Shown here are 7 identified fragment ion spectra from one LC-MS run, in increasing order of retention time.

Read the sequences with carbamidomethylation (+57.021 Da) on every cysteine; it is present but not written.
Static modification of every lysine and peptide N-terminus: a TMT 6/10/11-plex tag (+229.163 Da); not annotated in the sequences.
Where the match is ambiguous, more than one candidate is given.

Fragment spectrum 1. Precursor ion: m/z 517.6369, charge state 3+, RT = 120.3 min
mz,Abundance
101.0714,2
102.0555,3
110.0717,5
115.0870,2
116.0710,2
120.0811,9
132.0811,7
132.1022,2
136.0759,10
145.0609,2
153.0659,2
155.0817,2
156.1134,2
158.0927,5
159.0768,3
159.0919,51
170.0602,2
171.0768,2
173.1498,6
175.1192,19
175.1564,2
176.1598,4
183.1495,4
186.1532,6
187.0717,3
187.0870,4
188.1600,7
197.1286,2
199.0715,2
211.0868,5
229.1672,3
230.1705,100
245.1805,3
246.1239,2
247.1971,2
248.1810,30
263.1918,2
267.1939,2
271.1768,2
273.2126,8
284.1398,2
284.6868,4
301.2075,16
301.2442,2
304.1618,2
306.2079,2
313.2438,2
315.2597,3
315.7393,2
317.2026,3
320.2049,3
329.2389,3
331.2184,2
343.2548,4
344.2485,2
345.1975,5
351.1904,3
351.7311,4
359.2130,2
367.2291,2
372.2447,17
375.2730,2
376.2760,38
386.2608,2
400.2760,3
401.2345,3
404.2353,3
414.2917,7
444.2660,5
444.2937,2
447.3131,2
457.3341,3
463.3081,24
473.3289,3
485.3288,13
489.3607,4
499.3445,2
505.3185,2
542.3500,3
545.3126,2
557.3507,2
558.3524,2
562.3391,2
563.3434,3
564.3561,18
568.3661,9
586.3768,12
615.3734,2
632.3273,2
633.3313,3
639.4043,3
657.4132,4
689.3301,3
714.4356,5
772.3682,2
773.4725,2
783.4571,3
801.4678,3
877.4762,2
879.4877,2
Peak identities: 376.2760 is y_1+ +K | 463.3081 is y_2+ +S | 564.3561 is y_3+ +T | 301.2075 is b_1+ +A | 372.2447 is b_2+ +A | 485.3288 is b_3+ +L | 586.3768 is b_4+ +T | 657.4132 is b_5+ +A | 714.4356 is b_6+ +G | 801.4678 is b_7+ +S | 568.3661 is b_4-H2O+ | 639.4043 is b_5-H2O+ | 783.4571 is b_7-H2O+ | 273.2126 is a_1+ | 344.2485 is a_2+ | 457.3341 is a_3+ | 773.4725 is a_7+ | 159.0919 is imm(W) | 230.1705 is intact tag
Sequence: AALTAGSWTSK
Confidence: secure
Runners-up: none
Mods: only the fixed ones; Formula: C64[13C]8H117N15[15N]2O20; Mass error: +1.2 ppm; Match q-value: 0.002; Organism: Emiliania huxleyi

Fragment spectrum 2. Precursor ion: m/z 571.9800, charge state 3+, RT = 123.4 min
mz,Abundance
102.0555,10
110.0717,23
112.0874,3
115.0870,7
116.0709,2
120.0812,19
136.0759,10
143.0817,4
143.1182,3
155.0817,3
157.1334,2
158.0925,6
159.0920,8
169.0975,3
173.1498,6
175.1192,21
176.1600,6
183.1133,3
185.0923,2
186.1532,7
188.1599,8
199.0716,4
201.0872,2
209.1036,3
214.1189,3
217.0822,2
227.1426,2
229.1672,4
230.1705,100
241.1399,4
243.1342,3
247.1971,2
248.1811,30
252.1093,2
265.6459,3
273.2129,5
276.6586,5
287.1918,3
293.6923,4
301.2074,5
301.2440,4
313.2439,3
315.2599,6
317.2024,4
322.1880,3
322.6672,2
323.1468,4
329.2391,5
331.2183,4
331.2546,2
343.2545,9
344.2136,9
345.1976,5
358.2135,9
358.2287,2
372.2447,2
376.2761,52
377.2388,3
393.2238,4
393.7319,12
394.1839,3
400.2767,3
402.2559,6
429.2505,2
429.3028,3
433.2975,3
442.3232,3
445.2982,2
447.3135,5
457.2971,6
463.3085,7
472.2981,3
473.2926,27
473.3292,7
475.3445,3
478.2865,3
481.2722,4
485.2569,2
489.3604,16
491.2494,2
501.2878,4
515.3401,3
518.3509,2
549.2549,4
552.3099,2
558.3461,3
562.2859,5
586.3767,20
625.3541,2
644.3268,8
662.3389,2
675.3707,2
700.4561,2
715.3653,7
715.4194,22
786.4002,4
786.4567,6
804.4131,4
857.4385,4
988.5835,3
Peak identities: 175.1192 is y_1+ +R | 322.1880 is y_2+ +F | 393.2238 is y_3+ +A | 265.6459 is y_4++ +H | 644.3268 is y_6+ +GG | 322.6672 is y_6++ | 715.3653 is y_7+ +A | 786.4002 is y_8+ +A | 857.4385 is y_9+ +A | 331.2183 is b_1+ +T | 402.2559 is b_2+ +A | 473.2926 is b_3+ +A | 586.3767 is b_4+ +L | 715.4194 is b_5+ +E | 786.4567 is b_6+ +A | 158.0925 is y_1-NH3+ | 445.2982 is a_3+ | 214.1189 is int AAA | 252.1093 is int GGH | 323.1468 is int AGGH | 102.0555 is imm(E) | 110.0717 is imm(H) | 112.0874 is imm(R-NH3) | 120.0812 is imm(F) | 230.1705 is intact tag
Sequence: TAALEAAAAAGGHAFR
Confidence: secure
Runners-up: none
Mods: only the fixed ones; Formula: C72[13C]4H121N22[15N]O22; Mass error: +1.2 ppm; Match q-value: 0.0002; Organism: Emiliania huxleyi

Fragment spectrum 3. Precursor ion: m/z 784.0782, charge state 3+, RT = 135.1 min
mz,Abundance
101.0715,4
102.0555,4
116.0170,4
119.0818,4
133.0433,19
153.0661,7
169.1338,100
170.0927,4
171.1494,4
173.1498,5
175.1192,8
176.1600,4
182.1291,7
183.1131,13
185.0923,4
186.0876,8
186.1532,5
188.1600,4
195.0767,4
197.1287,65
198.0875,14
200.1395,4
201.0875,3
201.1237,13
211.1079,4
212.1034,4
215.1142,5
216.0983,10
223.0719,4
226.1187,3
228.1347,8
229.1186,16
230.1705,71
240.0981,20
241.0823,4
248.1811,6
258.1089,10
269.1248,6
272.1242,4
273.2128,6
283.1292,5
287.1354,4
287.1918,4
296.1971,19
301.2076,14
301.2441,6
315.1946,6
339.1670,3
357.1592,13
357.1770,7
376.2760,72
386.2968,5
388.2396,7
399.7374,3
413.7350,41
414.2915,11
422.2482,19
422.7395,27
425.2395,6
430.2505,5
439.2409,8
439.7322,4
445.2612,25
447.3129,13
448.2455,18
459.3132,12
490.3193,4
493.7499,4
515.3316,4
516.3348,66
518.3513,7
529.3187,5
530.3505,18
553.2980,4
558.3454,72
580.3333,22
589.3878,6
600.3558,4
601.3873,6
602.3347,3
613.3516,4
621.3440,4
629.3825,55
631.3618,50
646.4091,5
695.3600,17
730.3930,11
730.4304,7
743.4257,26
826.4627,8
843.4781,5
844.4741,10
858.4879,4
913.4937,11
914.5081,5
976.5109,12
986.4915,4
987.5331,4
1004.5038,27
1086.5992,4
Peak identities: 376.2760 is y_1+ +K | 580.3333 is y_3+ +GM(+15.99) | 695.3600 is y_4+ +D | 287.1918 is b_1+ +G | 388.2396 is b_2+ +T | 445.2612 is b_3+ +G | 558.3454 is b_4+ +L | 629.3825 is b_5+ +A | 743.4257 is b_6+ +N | 844.4741 is b_7+ +T | 1004.5038 is b_8+ +C | 459.3132 is y_2-CH4SO+ | 516.3348 is y_3-CH4SO+ | 631.3618 is y_4-CH4SO+ | 730.4304 is y_5-CH4SO+ | 858.4879 is y_6-CH4SO+ | 987.5331 is y_7-CH4SO+ | 1086.5992 is y_8-CH4SO+ | 826.4627 is b_7-H2O+ | 986.4915 is b_8-H2O+ | 530.3505 is a_4+ | 601.3873 is a_5+ | 976.5109 is a_8+ | 269.1248 is int ANT-H2O | 272.1242 is int VDG | 287.1354 is int ANT | 296.1971 is int PVV | 339.1670 is int VEQ-H2O | 357.1592 is int CPV | 357.1770 is int VEQ | 425.2395 is int PVVE | 553.2980 is int PVVEQ | 101.0715 is imm(Q) | 102.0555 is imm(E) | 133.0433 is imm(C(cam)) | 230.1705 is intact tag
Sequence: GTGLANTCPVVEQVDGM(+15.99)K
Confidence: secure
Runners-up: none
Mods: oxidation on M17; Formula: C93[13C]8H170N24[15N]2O33S2; Mass error: +2.3 ppm; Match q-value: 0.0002; Organism: Emiliania huxleyi

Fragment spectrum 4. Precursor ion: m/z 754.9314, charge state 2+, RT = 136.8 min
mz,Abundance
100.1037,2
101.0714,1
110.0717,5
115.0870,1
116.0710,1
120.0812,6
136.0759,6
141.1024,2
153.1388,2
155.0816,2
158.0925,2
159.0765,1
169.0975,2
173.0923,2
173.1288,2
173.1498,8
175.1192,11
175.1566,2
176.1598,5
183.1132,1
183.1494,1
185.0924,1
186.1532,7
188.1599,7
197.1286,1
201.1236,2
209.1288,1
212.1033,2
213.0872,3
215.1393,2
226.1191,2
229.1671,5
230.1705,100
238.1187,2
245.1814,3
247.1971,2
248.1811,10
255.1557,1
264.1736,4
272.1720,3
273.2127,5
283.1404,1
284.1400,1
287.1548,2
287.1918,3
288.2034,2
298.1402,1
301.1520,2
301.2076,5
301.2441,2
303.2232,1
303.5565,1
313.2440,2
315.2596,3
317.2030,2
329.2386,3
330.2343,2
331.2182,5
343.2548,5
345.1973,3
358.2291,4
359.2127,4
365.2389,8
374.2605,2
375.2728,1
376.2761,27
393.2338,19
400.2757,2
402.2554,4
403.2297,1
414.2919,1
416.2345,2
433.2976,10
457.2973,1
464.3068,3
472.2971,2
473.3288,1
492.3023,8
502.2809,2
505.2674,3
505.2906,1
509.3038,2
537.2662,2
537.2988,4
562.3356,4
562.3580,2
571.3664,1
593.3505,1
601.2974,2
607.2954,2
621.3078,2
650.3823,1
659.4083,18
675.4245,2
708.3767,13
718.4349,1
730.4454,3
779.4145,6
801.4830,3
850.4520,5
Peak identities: 376.2761 is y_1+ +K | 562.3580 is y_2+ +W | 659.4083 is y_3+ +P | 730.4454 is y_4+ +A | 801.4830 is y_5+ +A | 393.2338 is b_1+ +Y | 492.3023 is b_2+ +V | 593.3505 is b_3+ +T | 708.3767 is b_4+ +D | 779.4145 is b_5+ +A | 850.4520 is b_6+ +A | 365.2389 is a_1+ | 464.3068 is a_2+ | 136.0759 is imm(Y) | 230.1705 is intact tag
Sequence: YVTDAAPWK
Confidence: secure
Runners-up: none
Mods: only the fixed ones; Formula: C66[13C]8H111N13[15N]2O18; Mass error: +2.8 ppm; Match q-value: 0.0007

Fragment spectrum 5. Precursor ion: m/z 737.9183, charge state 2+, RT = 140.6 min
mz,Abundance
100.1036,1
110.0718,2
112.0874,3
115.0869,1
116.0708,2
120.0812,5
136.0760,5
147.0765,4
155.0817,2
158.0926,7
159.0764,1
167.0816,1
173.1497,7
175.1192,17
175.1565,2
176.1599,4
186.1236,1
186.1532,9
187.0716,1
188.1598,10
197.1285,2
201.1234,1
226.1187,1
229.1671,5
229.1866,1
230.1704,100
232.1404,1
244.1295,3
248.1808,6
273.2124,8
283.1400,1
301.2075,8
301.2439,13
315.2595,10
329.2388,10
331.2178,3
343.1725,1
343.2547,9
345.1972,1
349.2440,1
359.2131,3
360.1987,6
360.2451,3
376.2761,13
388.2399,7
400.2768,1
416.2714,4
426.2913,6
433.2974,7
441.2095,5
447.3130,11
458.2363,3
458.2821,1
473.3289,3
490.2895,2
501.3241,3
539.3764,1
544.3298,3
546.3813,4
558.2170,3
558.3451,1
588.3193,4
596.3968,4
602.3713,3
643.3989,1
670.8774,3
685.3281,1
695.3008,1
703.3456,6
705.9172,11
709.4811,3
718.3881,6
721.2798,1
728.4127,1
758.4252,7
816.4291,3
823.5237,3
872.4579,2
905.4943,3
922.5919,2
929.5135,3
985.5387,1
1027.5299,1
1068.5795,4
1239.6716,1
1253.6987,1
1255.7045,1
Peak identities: 175.1192 is y_1+ +R | 232.1404 is y_2+ +G | 360.1987 is y_3+ +Q | 872.4579 is y_8+ | 985.5387 is y_9+ +L | 343.2547 is b_1+ +L | 490.2895 is b_2+ +M(+15.99) | 158.0926 is y_1-NH3+ | 343.1725 is y_3-NH3+ | 685.3281 is y_6-NH3+ | 1068.5795 is y_10-CH4SO+ | 426.2913 is b_2-CH4SO+ | 539.3764 is b_3-CH4SO+ | 596.3968 is b_4-CH4SO+ | 709.4811 is b_5-CH4SO+ | 823.5237 is b_6-CH4SO+ | 922.5919 is b_7-CH4SO+ | 315.2595 is a_1+ | 705.9172 is parent-CH4SO++ | 112.0874 is imm(R-NH3) | 230.1704 is intact tag
Sequence: LM(+15.99)LGINVEQGR
Confidence: probable
Runners-up: none
Mods: oxidation on M2; Formula: C60[13C]4H112N17[15N]O19S; Mass error: +3.0 ppm; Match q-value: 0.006

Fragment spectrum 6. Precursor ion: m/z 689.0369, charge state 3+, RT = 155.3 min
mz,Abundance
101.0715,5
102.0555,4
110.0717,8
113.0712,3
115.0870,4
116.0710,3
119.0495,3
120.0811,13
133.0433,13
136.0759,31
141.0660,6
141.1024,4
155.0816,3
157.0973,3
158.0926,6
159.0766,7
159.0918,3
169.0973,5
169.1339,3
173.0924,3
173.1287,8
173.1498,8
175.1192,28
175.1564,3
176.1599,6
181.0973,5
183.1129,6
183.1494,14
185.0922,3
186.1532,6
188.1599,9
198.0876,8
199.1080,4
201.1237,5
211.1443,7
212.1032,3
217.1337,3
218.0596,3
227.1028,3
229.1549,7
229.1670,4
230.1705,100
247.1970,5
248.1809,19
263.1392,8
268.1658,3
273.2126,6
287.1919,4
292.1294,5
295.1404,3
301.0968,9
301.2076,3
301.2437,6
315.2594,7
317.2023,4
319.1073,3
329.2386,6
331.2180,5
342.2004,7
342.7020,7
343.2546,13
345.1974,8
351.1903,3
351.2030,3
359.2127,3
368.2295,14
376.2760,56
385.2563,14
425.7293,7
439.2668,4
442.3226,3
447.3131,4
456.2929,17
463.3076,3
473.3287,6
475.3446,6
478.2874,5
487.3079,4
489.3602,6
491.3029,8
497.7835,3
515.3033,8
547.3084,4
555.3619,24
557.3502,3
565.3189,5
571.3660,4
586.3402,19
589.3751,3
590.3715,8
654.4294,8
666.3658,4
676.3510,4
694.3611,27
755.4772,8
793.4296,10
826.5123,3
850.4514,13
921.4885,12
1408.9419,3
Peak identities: 175.1192 is y_1+ +R | 385.2563 is y_3+ +PI | 456.2929 is y_4+ +A | 555.3619 is y_5+ +V | 654.4294 is y_6+ +V | 755.4772 is y_7+ +T | 826.5123 is y_8+ +A | 331.2180 is b_1+ +T | 478.2874 is b_2+ +F | 565.3189 is b_3+ +S | 694.3611 is b_4+ +E | 793.4296 is b_5+ +V | 850.4514 is b_6+ +G | 921.4885 is b_7+ +A | 158.0926 is y_1-NH3+ | 368.2295 is y_3-NH3+ | 439.2668 is y_4-NH3+ | 547.3084 is b_3-H2O+ | 676.3510 is b_4-H2O+ | 666.3658 is a_4+ | 268.1658 is int VAP | 301.0968 is int CGT-H2O | 319.1073 is int CGT | 102.0555 is imm(E) | 120.0811 is imm(F) | 133.0433 is imm(C(cam)) | 230.1705 is intact tag
Sequence: TFSEVGACGTATVVAPIR
Confidence: secure
Runners-up: none
Mods: only the fixed ones; Formula: C87[13C]4H150N23[15N]O28S; Mass error: +0.6 ppm; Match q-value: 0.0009

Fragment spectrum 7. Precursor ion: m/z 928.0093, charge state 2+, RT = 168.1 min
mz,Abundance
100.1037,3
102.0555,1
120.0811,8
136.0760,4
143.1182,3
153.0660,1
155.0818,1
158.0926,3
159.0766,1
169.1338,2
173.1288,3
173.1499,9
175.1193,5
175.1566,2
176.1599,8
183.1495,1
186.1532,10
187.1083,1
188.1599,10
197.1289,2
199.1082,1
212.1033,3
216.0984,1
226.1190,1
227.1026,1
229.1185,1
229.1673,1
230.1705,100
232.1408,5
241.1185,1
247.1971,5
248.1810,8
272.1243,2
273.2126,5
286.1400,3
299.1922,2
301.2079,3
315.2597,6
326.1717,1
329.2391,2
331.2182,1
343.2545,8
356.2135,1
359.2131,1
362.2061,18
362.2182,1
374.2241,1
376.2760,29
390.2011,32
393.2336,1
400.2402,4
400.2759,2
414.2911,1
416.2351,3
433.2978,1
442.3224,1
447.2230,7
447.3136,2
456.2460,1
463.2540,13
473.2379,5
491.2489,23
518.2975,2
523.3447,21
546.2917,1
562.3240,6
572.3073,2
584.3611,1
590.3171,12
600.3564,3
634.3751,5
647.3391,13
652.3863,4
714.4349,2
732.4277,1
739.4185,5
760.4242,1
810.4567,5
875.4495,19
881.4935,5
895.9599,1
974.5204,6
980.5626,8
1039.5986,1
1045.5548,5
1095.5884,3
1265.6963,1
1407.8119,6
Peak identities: 376.2760 is y_1+ +K | 523.3447 is y_2+ +F | 652.3863 is y_3+ +E | 739.4185 is y_4+ +S | 810.4567 is y_5+ +A | 881.4935 is y_6+ +A | 980.5626 is y_7+ +V | 1095.5884 is y_8+ +D | 1265.6963 is y_10+ +GL | 390.2011 is b_1+ +C | 491.2489 is b_2+ +T | 590.3171 is b_3+ +V | 647.3391 is b_4+ +G | 760.4242 is b_5+ +L | 875.4495 is b_6+ +D | 974.5204 is b_7+ +V | 1045.5548 is b_8+ +A | 634.3751 is y_3-H2O+ | 473.2379 is b_2-H2O+ | 572.3073 is b_3-H2O+ | 362.2061 is a_1+ | 463.2540 is a_2+ | 562.3240 is a_3+ | 732.4277 is a_5+ | 159.0766 is int AS | 229.1185 is int LD | 286.1400 is int GLD | 102.0555 is imm(E) | 120.0811 is imm(F) | 230.1705 is intact tag
Sequence: CTVGLDVAASEFK
Confidence: secure
Runners-up: none
Mods: only the fixed ones; Formula: C76[13C]8H137N17[15N]2O25S; Mass error: +4.2 ppm; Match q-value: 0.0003; Organism: Emiliania huxleyi

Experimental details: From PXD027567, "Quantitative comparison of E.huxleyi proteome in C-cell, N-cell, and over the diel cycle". Taxon: Emiliania huxleyi. Proteolysis was carried out with trypsin. Recorded with HCD fragmentation (instrument: Q Exactive HF).